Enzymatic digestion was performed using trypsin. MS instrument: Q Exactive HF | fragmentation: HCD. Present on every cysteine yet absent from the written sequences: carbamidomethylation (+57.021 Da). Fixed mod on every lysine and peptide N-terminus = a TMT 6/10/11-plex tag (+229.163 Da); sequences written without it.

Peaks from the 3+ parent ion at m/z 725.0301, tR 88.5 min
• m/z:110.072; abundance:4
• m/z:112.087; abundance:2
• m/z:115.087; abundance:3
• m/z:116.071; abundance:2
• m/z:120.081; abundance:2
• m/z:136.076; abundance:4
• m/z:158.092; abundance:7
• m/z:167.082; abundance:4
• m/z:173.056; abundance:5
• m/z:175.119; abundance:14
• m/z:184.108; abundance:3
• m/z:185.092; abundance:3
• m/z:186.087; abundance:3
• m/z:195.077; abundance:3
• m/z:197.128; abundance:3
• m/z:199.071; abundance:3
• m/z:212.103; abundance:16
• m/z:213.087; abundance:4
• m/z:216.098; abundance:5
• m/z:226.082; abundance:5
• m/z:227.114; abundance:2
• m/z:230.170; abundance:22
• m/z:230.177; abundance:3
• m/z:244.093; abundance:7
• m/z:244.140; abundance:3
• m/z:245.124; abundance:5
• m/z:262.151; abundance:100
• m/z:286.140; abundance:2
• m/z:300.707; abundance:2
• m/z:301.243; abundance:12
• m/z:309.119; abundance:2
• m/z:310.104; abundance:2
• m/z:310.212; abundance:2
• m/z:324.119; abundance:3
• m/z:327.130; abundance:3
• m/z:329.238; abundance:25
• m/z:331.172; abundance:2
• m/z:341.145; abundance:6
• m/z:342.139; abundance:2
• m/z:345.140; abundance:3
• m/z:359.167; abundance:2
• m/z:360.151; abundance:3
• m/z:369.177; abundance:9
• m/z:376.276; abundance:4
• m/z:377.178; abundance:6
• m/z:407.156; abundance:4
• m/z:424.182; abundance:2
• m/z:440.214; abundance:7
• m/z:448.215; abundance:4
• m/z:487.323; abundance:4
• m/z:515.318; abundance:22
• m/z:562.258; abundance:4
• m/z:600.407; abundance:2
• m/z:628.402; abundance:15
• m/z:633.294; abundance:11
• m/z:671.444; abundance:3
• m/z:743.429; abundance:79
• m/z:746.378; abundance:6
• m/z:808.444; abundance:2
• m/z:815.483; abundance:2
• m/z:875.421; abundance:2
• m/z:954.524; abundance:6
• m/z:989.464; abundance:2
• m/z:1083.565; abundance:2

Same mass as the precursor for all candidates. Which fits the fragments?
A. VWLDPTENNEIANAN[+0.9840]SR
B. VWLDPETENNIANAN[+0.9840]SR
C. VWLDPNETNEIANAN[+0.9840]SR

C fits best. The b and y ion matches total 13 for A, 11 for B and 15 for C.

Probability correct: 99%
Ions assigned: 175.12 y1 | 262.15 y2 | 377.18 y3 | 448.22 y4 | 562.26 y5 | 633.29 y6 | 746.38 y7 | 875.42 y8 | 989.46 y9 | 329.24 b1 | 515.32 b2 | 628.40 b3 | 743.43 b4 | 954.52 b6 | 1083.57 b7 | 158.09 y1-NH3 | 244.14 y2-H2O | 245.12 y2-NH3 | 359.17 y3-H2O | 360.15 y3-NH3 | 216.10 y4-NH3^2+ | 301.24 a1 | 487.32 a2 | 600.41 a3 | 184.11 internal PN-CO | 185.09 internal DP-CO | 186.09 internal AN | 212.10 internal PN | 213.09 internal DP | 226.08 internal NE-H2O | 244.09 internal NE | 327.13 internal DPN | 341.15 internal PNE | 345.14 internal NET | 440.21 internal LDPN | 112.09 imm R-NH3 | 230.17 whole tag